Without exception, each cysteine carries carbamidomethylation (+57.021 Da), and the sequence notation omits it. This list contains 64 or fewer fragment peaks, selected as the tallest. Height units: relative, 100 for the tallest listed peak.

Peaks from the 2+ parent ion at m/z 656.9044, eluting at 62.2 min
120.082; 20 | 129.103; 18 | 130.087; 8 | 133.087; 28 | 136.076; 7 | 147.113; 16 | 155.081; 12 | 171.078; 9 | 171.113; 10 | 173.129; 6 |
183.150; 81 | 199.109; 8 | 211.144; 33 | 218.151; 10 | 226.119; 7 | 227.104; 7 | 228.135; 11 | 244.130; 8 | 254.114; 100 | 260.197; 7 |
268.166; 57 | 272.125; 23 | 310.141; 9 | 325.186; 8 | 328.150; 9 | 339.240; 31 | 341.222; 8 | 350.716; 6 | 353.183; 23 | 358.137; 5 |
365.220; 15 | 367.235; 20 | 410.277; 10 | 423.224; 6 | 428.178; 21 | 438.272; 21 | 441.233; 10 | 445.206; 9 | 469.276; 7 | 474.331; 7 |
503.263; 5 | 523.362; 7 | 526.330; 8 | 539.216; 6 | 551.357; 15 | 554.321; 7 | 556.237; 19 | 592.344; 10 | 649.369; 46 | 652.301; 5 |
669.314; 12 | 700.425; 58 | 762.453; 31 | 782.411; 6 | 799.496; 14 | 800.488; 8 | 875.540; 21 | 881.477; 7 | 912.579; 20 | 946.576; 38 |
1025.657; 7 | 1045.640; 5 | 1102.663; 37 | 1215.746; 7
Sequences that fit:
#1 PLGVALIGGGLFAK [confident]
Modified residues: none
Formula: C63H105N15O15
Intensity explained: 53%
Cleavages seen: 11 of 13
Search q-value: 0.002
Protein: Gfo/Idh/MocA-like oxidoreductase N-terminal domain-containing protein (FUG_LOCUS477510, A0A2H3HBW3)
Neutral mass: 1311.794 Da
Termini: one end was not made by the enzyme
Order not shown by the fragments: G9-L11
Ion assignments: 120.082 = immonium F, 129.103 = y1-18, 130.087 = y1-17, 147.113 = y1, 171.113 = internal-LG, 183.150 = a2, 211.144 = b2, 218.151 = y2, 228.135 = internal-GVA, 268.166 = b3, 325.186 = y7^2, 339.240 = a4, 341.222 = internal-LGVA, 365.220 = y3, 367.235 = b4, 410.277 = a5, 438.272 = b5, 523.362 = a6, 551.357 = b6, 592.344 = y6, 649.369 = y7, 762.453 = y8, 875.540 = y9, 946.576 = y10, 1045.640 = y11, 1102.663 = y12, 1215.746 = y13

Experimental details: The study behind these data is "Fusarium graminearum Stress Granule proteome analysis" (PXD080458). The sample analysed here came from Fusarium graminearum. Recorded for this sample: extract: stress granule-enriched fraction. Protease: trypsin. These spectra were measured on Q Exactive.